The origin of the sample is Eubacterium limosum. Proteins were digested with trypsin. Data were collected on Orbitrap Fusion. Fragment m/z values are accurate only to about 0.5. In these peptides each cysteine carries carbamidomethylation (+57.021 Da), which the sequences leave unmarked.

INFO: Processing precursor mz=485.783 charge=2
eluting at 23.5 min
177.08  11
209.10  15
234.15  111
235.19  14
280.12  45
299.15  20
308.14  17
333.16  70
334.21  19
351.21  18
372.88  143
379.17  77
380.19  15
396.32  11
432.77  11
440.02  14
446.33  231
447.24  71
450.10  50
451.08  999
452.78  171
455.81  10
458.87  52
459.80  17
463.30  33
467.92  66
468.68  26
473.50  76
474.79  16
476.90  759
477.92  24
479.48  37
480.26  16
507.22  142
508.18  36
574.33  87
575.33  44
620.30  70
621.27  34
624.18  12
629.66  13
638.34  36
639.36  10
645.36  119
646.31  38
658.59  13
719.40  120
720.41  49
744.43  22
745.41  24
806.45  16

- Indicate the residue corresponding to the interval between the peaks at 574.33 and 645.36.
  Observed difference: 71.03. Matching residue: alanine (A). Residue mass: 71.04.

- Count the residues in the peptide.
  The peptide has 9 residues.

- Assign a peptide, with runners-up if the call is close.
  {"EPVAQIVSK": 0.99}

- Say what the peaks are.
  234.15 is y2 | 333.16 is y3 | 372.88 is y7^2+ | 379.17 is b4-18 | 380.19 is b4-18 iso1 | 446.33 is y4 | 447.24 is y4 iso1 | 476.90 is prec-18^2+ | 507.22 is b5-18 | 574.33 is y5 | 575.33 is y5 iso1 | 620.30 is b6-18 | 638.34 is b6 | 639.36 is b6 iso1 | 645.36 is y6 | 646.31 is y6 iso1 | 719.40 is b7-18 | 744.43 is y7

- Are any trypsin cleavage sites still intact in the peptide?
  No missed cleavages.

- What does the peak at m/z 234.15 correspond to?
  The peak at m/z 234.15 belongs to y2, i.e. the last 2 residues (SK), charge 1+.

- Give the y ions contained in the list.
  y2, y3, y4, y5, y6 and y7.